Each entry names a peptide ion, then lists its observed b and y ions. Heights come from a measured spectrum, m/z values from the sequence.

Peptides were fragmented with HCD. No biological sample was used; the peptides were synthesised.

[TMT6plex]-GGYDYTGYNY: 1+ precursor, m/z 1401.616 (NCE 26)
287.1917 → 3 b1
344.2131 → 3 b2
507.2765 → 11 b3
617.2566 → 1 y5
622.3034 → 100 b4
780.3199 → 1 y6
785.3668 → 38 b5
886.4144 → 46 b6
943.4359 → 34 b7
1106.4993 → 60 b8
1115.4316 → 1 y9
1220.5421 → 52 b9

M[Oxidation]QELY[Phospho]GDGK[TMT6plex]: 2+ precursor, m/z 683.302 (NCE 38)
276.1013 → 55 b2
376.2757 → 32 y1
405.1439 → 59 b3
433.2972 → 100 y2
481.2333 → 7 y6^2
518.2279 → 7 b4
548.3242 → 20 y3
605.3456 → 99 y4
848.3752 → 57 y5
961.4594 → 34 y6
1090.5020 → 5 y7

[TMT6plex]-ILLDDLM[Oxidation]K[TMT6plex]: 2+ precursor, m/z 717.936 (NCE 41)
343.2543 → 100 b1
376.2757 → 41 y1
456.3383 → 65 b2
523.3112 → 2 y2
569.4224 → 22 b3
636.3952 → 3 y3
684.4493 → 37 b4
751.4221 → 2 y4
799.4763 → 65 b5
912.5604 → 12 b6

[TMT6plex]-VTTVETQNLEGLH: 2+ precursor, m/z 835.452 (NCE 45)
156.0768 → 100 y1
269.1608 → 5 y2
326.1823 → 5 y3
329.2386 → 27 b1
430.2863 → 19 b2
531.3340 → 39 b3
630.4024 → 24 b4
759.4450 → 26 b5
860.4927 → 5 b6
988.5513 → 3 b7
1102.5941 → 2 b8

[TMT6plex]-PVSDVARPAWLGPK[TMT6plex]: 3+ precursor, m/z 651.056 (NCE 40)
237.1679 → 5 y2^2
327.2230 → 9 b1
376.2757 → 45 y1
426.2914 → 21 b2
473.3285 → 52 y2
477.7821 → 19 b7^2
499.3052 → 1 y7^2
513.3234 → 12 b3
530.3500 → 100 y3
561.8271 → 4 b9^2
577.3558 → 4 y8^2
612.8744 → 5 y9^2
628.3503 → 95 b4
643.4340 → 43 y4
654.8668 → 5 b10^2
662.4086 → 59 y10^2
711.4088 → 7 b11^2
719.9221 → 5 y11^2
727.4188 → 36 b5
739.9195 → 5 b12^2
763.4380 → 17 y12^2
788.4459 → 3 b13^2
798.4559 → 24 b6
812.9722 → 11 y13^2
829.5134 → 19 y5
900.5505 → 5 y6
954.5570 → 5 b7
997.6032 → 43 y7
1122.6469 → 3 b9
1224.7415 → 3 y9
1308.7262 → 3 b10
1421.8103 → 5 b11
1478.8317 → 3 b12
1525.8688 → 4 y12

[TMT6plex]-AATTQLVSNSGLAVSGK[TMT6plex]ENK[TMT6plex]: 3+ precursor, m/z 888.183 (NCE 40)
301.2073 → 41 b1
372.2444 → 28 b2
376.2757 → 35 y1
473.2921 → 36 b3
490.3187 → 18 y2
517.3240 → 4 y5^2
560.8400 → 11 y6^2
574.3398 → 30 b4
610.3741 → 4 y7^2
619.3613 → 11 y3
645.8927 → 8 y8^2
702.3984 → 100 b5
730.9455 → 4 y10^2
774.4615 → 4 y11^2
815.4824 → 65 b6
831.4830 → 3 y12^2
874.9990 → 7 y13^2
914.5508 → 33 b7
924.5332 → 4 y14^2
976.6191 → 4 y4
1001.5829 → 9 b8
1033.6406 → 15 y5
1120.6726 → 32 y6
1202.6578 → 4 b10
1219.7411 → 15 y7
1259.6793 → 7 b11
1290.7782 → 13 y8
1372.7633 → 5 b12
1403.8622 → 4 y9
1460.8837 → 6 y10
1748.9907 → 5 y13

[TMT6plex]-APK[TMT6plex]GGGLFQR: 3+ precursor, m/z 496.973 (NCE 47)
175.1190 → 100 y1
301.2073 → 74 b1
303.1775 → 12 y2
378.2626 → 8 b3^2
398.2601 → 2 b2
406.7733 → 6 b4^2
435.2841 → 15 b5^2
450.2459 → 7 y3
463.7948 → 90 b6^2
520.3369 → 24 b7^2
546.3298 → 8 y8^2
563.3300 → 5 y4
593.8711 → 4 b8^2
594.8561 → 40 y9^2
620.3515 → 5 y5
677.3729 → 7 y6
734.3944 → 31 y7
926.5824 → 3 b6

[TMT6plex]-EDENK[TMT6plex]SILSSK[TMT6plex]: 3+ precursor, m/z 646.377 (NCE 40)
359.2128 → 46 b1
376.2757 → 67 y1
463.3078 → 44 y2
474.2397 → 100 b2
537.7952 → 29 b5^2
550.3398 → 96 y3
581.3112 → 72 b6^2
603.2823 → 27 b3
610.9026 → 8 y7^2
637.8533 → 53 b7^2
663.4238 → 73 y4
667.9240 → 17 y8^2
694.3953 → 31 b8^2
717.3253 → 21 b4
732.4453 → 32 y9^2
737.9113 → 10 b9^2
776.5079 → 22 y5
781.4273 → 9 b10^2
789.9588 → 17 y10^2
863.5400 → 23 y6
1074.5831 → 12 b5
1387.7833 → 6 b8

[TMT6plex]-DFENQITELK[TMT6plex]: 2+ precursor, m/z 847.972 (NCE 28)
345.1971 → 68 b1
376.2757 → 100 y1
489.3598 → 78 y2
492.2656 → 24 b2
618.4024 → 32 y3
621.3082 → 61 b3
719.4501 → 91 y4
735.3511 → 36 b4
832.5341 → 48 y5
863.4097 → 70 b5
960.5927 → 20 y6
976.4937 → 57 b6
1074.6356 → 39 y7
1077.5414 → 15 b7
1206.5840 → 52 b8
1319.6681 → 35 b9
1350.7467 → 32 y9

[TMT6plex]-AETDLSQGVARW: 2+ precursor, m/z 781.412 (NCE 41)
205.0972 → 4 y1
301.2073 → 21 b1
361.1983 → 5 y2
430.2499 → 22 b2
432.2354 → 5 y3
531.3038 → 10 y4
588.3253 → 8 y5
646.3245 → 100 b4
679.3673 → 8 b11^2
716.3839 → 4 y6
759.4086 → 34 b5
803.4158 → 10 y7
846.4406 → 23 b6
916.4999 → 53 y8
974.4992 → 10 b7
1031.5269 → 34 y9
1130.5891 → 6 b9
1132.5746 → 11 y10
1201.6262 → 9 b10
1261.6172 → 8 y11

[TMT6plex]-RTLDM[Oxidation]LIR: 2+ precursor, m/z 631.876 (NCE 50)
175.1190 → 100 y1
288.2030 → 10 y2
358.2186 → 70 b4^2
386.2713 → 15 b1
401.2871 → 10 y3
487.3190 → 4 b2
600.4031 → 8 b3
715.4300 → 47 b4